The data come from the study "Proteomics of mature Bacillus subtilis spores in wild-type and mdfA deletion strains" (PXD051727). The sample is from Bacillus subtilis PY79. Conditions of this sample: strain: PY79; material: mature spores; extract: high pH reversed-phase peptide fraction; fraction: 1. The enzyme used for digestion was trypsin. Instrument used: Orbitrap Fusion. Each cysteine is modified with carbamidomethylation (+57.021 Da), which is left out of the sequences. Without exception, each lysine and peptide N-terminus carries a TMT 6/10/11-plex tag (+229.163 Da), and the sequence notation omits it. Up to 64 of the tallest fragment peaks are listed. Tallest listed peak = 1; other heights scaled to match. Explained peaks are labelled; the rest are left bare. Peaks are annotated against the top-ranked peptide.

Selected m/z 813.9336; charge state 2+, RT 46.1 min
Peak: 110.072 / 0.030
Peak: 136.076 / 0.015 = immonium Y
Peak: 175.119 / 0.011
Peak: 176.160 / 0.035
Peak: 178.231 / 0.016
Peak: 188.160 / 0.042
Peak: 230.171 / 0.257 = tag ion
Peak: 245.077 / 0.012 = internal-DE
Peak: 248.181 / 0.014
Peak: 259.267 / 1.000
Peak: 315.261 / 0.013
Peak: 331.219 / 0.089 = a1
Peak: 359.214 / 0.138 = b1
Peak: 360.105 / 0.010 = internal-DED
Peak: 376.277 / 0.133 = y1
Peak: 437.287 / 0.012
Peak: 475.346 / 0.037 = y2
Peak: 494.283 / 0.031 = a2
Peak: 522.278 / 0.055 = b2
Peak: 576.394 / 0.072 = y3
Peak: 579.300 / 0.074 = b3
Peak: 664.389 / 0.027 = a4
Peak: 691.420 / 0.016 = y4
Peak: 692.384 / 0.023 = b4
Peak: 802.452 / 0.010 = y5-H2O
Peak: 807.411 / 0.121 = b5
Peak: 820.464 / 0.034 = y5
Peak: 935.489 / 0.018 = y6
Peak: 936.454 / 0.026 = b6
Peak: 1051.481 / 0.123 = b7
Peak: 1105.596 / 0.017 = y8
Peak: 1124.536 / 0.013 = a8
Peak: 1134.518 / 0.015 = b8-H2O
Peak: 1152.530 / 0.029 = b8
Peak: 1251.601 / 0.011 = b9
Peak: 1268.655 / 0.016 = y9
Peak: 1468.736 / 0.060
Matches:
1. EYGLDEDTVK [99%]
Monoisotopic mass: 1625.8554 Da; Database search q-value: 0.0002; Source protein: Swarming motility protein SwrC (swrC, O31501); Observed mass: 1625.853 Da; Stretches of unproven order: none